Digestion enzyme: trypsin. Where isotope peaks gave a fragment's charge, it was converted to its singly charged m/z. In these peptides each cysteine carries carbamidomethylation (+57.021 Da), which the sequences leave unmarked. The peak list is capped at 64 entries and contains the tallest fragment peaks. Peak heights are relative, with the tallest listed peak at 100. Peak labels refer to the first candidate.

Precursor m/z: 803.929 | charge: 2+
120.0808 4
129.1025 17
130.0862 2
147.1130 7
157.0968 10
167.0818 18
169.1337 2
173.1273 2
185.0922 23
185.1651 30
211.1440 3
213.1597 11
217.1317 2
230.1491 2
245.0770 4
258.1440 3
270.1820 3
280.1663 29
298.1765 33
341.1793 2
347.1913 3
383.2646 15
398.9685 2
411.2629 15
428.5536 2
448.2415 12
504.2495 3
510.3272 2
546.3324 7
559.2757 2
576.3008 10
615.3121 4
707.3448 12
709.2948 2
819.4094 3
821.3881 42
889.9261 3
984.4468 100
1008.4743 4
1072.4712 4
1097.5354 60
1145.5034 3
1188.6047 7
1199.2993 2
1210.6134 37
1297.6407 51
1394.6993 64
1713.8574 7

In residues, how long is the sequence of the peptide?
14 residues in total.

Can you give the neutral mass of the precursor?
Result 1605.843 Da; calc: (m/z − 1.00728) × 2.

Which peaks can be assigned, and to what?
147.1130 [y(1)], 347.1913 [y(3)], 448.2415 [y(4)], 576.3008 [y(5)], 707.3448 [y(6)], 821.3881 [y(7)], 984.4468 [y(8)], 1097.5354 [y(9)], 1210.6134 [y(10)], 1297.6407 [y(11)], 1394.6993 [y(12)], 213.1597 [b(2)], 510.3272 [b(5)], 129.1025 [y(1)-H2O], 130.0862 [y(1)-NH3], 258.1440 [y(2)-H2O], 559.2757 [y(5)-NH3], 185.1651 [a(2)], 157.0968 [internal-PS-CO], 167.0818 [internal-PS-H2O], 185.0922 [internal-PS], 280.1663 [internal-PSL-H2O], 298.1765 [internal-PSL], 411.2629 [internal-PSLL]

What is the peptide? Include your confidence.
* IVPSLLYNMQTAEK (0.99)

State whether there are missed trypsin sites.
Zero.

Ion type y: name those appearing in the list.
y1, y3, y4, y5, y6, y7, y8, y9, y10, y11 and y12.